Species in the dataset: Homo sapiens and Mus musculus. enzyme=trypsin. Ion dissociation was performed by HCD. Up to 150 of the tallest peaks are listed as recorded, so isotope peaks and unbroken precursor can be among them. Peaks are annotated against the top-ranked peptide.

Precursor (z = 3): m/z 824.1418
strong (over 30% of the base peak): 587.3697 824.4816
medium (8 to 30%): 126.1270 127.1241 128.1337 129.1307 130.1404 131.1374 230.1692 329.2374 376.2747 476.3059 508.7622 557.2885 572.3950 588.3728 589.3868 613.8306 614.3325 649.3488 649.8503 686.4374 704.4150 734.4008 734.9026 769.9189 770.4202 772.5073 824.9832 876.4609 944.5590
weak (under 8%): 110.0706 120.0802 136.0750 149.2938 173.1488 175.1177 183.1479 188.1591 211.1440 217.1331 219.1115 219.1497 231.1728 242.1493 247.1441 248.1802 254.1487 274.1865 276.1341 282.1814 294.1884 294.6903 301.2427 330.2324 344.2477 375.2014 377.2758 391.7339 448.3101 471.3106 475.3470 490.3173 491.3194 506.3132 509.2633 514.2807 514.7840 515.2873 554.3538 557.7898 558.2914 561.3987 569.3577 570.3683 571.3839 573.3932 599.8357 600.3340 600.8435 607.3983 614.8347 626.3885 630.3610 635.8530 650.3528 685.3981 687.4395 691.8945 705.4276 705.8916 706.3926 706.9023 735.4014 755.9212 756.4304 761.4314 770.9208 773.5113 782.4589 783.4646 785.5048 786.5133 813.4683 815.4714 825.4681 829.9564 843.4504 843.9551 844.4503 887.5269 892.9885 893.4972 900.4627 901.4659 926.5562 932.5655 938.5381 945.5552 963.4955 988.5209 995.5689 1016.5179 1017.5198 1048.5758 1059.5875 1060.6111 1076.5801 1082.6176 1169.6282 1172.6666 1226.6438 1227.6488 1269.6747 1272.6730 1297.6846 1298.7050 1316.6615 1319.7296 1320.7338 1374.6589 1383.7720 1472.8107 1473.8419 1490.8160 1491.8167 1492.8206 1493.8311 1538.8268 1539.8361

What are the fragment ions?
376.2747 y1; 490.3173 y2; 587.3697 y3; 294.1884 y3^2+; 686.4374 y4; 785.5048 y5; 932.5655 y6; 1016.5179 b7; 508.7622 b7^2+; 557.2885 b8^2+; 1226.6438 b9; 613.8306 b9^2+; 1297.6846 b10; 649.3488 b10^2+; 705.8916 b11^2+; 734.4008 b12^2+; 1538.8268 b13; 769.9189 b13^2+; 843.4504 b14^2+; 892.9885 b15^2+; 569.3577 y3-H2O; 988.5209 a7; 242.1493 internal-ALG; 276.1341 internal-GAF; 282.1814 internal-PLA; 375.2014 internal-GAFV; 120.0802 immonium F; 230.1692 whole tag; 126.1270 reporter; 127.1241 reporter; 128.1337 reporter; 129.1307 reporter; 130.1404 reporter; 131.1374 reporter; 231.1728 whole tag iso1; 294.6903 y3^2+ iso1; 377.2758 y1 iso1; 491.3194 y2 iso1; 509.2633 b7^2+ iso1; 557.7898 b8^2+ iso1; 558.2914 b8^2+ iso2; 588.3728 y3 iso1; 614.3325 b9^2+ iso1; 614.8347 b9^2+ iso2; 649.8503 b10^2+ iso1; 650.3528 b10^2+ iso2; 687.4395 y4 iso1; 706.3926 b11^2+ iso1; 734.9026 b12^2+ iso1; 735.4014 b12^2+ iso2; 770.4202 b13^2+ iso1; 770.9208 b13^2+ iso2; 786.5133 y5 iso1; 893.4972 b15^2+ iso1; 1017.5198 b7 iso1; 1227.6488 b9 iso1; 1539.8361 b13 iso1

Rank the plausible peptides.
[TMT6plex]-RSPESTEPLALGAFVVPNK[TMT6plex]
Assignment confidence: 99%